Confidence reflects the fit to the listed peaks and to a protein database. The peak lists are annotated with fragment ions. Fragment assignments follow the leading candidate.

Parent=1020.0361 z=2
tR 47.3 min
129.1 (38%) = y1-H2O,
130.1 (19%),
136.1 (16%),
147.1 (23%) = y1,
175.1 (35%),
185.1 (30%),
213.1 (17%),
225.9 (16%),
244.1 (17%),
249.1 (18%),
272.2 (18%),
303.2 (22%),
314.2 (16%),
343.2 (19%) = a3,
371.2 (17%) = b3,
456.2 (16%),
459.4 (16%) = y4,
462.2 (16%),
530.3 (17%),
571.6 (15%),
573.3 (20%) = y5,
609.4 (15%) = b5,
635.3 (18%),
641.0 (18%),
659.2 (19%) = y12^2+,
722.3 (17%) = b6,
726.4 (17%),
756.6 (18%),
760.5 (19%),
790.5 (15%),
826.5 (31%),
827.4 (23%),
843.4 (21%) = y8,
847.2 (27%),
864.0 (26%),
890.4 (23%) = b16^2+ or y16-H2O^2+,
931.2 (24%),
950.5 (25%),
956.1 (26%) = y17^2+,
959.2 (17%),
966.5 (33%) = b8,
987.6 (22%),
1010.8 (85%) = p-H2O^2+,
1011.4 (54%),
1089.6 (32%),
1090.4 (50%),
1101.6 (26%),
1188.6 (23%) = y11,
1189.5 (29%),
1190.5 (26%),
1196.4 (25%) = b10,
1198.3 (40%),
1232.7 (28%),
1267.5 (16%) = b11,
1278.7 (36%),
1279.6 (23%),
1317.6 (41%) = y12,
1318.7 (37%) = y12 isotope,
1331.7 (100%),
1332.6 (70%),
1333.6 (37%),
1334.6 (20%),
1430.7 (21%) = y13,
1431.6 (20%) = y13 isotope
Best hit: KIETHLEDMVAQANAQLK
How sure: 99%
Also possible: none
Molecular formula: C87H147N25O29S
Theoretical neutral mass: 2038.0517 Da
Precursor mass error: +2.9 ppm
Matched intensity: 32%
Cleavages seen: 11 of 17
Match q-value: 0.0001
Observed mass: 2038.058 Da
Order not fixed by the main ion series: I2-E3, T4-H5, M9-V10, Q12-A13, A15-L17

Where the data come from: The digestion used trypsin. Setup: Orbitrap Fusion, HCD. MS2 resolution: low (0.5 m/z tolerance).